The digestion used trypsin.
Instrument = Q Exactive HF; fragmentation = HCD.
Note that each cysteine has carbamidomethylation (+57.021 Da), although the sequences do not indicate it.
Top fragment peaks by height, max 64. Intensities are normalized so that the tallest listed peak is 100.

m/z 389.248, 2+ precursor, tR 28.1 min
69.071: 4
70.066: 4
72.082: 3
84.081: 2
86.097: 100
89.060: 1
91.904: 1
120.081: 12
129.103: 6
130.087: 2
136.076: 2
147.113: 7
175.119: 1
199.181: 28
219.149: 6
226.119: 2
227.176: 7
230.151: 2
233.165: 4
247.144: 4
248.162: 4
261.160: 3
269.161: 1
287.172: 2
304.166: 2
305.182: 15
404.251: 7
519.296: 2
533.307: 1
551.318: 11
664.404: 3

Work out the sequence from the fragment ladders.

Converting the precursor at m/z 389.248 (2+) to neutral mass gives 776.481 Da.

We read the y series from the C-terminus, starting from water plus a proton (19.018):
y1 147.113: +128.095 = K
y2 248.162: +101.049 = T
y3 305.182: +57.020 = G
y4 404.251: +99.069 = V
y5 551.318: +147.067 = F
y6 664.404: +113.086 = L/I
Spacing between the final y ion and MH+: 113.08 = L/I

The matching peptide is ILFVGTK; 776.480 Da is its calculated mass. The mass differences alone cannot distinguish L from I.

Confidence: almost certain
Peak identities: 86.097 is imm L/I, 199.181 is a2, 305.182 is y3, 120.081 is imm F, 551.318 is y5, 404.251 is y4, 147.113 is y1, 227.176 is b2, 219.149 is FV-CO internal, 129.103 is y1-H2O, 233.165 is LF-CO internal, 248.162 is y2, 247.144 is FV internal, 664.404 is y6, 72.082 is imm V, 261.160 is LF internal, 84.081 is imm K-NH3, 287.172 is y3-H2O, 304.166 is FVG internal, 130.087 is y1-NH3, 230.151 is y2-H2O, 533.307 is y5-H2O